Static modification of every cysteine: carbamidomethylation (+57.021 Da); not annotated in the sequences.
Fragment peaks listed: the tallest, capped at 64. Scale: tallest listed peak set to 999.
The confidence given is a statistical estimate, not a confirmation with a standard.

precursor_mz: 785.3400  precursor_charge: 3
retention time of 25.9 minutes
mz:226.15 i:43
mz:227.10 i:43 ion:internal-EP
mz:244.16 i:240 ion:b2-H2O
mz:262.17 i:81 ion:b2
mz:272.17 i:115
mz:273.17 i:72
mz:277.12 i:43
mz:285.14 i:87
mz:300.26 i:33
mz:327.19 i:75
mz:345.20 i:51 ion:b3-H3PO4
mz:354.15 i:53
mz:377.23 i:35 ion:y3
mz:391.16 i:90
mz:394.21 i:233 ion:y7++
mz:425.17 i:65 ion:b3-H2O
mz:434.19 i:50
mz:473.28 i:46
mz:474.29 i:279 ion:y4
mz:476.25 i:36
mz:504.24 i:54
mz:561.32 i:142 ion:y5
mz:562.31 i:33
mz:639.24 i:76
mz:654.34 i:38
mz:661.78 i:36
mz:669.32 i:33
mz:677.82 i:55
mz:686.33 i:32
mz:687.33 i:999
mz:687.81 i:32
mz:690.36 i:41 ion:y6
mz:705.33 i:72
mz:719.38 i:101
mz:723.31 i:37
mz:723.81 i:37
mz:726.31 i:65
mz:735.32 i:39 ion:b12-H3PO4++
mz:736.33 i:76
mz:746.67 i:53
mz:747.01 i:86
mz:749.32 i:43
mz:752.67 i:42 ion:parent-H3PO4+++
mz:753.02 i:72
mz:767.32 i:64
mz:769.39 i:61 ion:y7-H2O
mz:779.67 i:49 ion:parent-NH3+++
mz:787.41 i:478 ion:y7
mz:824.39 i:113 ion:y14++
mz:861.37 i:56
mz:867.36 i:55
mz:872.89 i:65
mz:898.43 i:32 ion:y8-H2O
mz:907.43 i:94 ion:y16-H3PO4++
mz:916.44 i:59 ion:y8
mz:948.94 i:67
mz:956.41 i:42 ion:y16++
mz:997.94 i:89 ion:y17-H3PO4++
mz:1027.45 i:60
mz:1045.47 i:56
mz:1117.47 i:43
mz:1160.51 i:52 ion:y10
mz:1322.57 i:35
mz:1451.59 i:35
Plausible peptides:
- EK(+4.03)T(+79.97)PS(+79.97)PK(+4.03)EEDEEPESPPEK(+4.03) | 0.99
Modified residues: a SILAC label on K2, phosphorylation on T3, phosphorylation on S5, a SILAC label on K7 and a SILAC label on K19
Theoretical neutral mass: 2353.0041 Da
Intensity explained: 42%
Cleavages seen: 10 of 18
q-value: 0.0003
Neutral mass: 2352.998 Da

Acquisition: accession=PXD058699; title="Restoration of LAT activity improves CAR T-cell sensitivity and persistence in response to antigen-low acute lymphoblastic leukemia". Species sampled: Homo sapiens. Sample details: strain: Jurkat (CD22BBz CAR clone) co-incubated with NALM6; material: cells; time: 15 min co-incubation; extract: phosphopeptides (TiO2 and Fe-NTA enrichment); fraction: high pH fraction 5. Digested with trypsin. Spectra were recorded on Q Exactive HF-X using HCD fragmentation.